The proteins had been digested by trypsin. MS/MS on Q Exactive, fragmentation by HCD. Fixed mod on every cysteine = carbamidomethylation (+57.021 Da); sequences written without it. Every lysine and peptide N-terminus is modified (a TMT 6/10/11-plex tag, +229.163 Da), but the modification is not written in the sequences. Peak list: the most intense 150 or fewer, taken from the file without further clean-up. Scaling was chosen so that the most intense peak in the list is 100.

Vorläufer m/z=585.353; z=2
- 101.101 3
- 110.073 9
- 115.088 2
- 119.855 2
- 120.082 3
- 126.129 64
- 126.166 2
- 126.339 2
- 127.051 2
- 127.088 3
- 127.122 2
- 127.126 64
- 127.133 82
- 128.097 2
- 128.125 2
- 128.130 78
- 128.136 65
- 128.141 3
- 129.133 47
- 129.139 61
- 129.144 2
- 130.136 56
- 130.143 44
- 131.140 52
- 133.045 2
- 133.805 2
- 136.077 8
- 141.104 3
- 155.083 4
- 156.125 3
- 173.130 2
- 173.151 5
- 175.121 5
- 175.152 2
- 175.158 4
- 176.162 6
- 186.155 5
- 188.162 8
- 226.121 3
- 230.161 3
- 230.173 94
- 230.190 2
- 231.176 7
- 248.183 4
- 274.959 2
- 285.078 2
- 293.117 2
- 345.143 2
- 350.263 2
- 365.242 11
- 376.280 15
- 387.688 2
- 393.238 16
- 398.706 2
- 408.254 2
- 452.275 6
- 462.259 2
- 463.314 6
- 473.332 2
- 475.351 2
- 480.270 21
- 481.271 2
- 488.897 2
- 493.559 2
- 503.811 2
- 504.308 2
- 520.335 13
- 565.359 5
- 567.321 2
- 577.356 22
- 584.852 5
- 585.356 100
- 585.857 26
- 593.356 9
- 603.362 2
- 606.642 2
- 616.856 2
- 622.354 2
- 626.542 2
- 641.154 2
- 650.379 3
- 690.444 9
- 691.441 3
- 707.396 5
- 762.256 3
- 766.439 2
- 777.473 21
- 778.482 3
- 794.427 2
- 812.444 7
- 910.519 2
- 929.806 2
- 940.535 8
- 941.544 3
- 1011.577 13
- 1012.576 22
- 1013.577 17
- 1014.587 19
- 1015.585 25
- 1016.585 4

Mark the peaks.
376.280 is y1 +K | 463.314 is y2 +S | 520.335 is y3 +G | 577.356 is y4 +G | 690.444 is y5 +L | 777.473 is y6 +S | 393.238 is b1 +Y | 480.270 is b2 +S | 593.356 is b3 +L | 650.379 is b4 +G | 707.396 is b5 +G | 794.427 is b6 +S | 462.259 is b2-18 | 365.242 is a1 | 452.275 is a2 | 565.359 is a3 | 766.439 is a6 | 585.356 is precursor(2+) | 136.077 is Imm-Y | 230.173 is tag ion | 126.129 is reporter ion | 127.122 is reporter ion | 127.126 is reporter ion | 127.133 is reporter ion | 128.125 is reporter ion | 128.130 is reporter ion | 128.136 is reporter ion | 128.141 is reporter ion | 129.133 is reporter ion | 129.139 is reporter ion | 129.144 is reporter ion | 130.136 is reporter ion | 130.143 is reporter ion | 131.140 is reporter ion | 231.176 is tag ion M+1 | 481.271 is b2 M+1 | 585.857 is precursor(2+) M+1 | 778.482 is y6 M+1

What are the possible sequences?
  YSLGGSK, probability 90%

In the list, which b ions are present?
b1, b2, b3, b4, b5 and b6.

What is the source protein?
Keratin, type II cytoskeletal 2 oral (Krt76, Q3UV17, Mus musculus), residues 59 to 65 (other genes whose proteins hold it: 1).

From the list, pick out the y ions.
y1, y2, y3, y4, y5 and y6.